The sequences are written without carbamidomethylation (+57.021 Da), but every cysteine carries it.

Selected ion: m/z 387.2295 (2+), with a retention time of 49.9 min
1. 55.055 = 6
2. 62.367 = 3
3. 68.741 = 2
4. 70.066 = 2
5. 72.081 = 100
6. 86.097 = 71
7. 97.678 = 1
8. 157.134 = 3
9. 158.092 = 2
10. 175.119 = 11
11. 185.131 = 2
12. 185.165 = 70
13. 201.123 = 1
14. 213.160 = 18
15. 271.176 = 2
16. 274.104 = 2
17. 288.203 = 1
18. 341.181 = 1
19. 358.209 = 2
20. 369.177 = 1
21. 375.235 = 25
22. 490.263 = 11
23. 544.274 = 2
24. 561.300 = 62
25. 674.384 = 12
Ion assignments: y1 +R (175.12), y2 +L (288.20), y3 +S (375.24), y4 +D (490.26), y5 +A (561.30), y6 +L (674.38), b2 +VL (213.16), y1-17 (158.09), y2-17 (271.18), y3-17 (358.21), y5-17 (544.27), a2 (185.17), int(SL) (201.12), int(ADS) (274.10), imm. V (72.08), imm. L/I (86.10)
Likeliest peptide: VLADSLR - 99%
Mods: none | Chemical formula: C33H60N10O11 | Backbone bonds with an ion: 6 of 6

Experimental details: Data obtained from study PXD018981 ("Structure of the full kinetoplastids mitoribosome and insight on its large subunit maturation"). Species in the dataset: Leishmania tarentolae and Trypanosoma cruzi cruzi. Digestion: trypsin. Mass spectrometer Q Exactive, fragmentation HCD.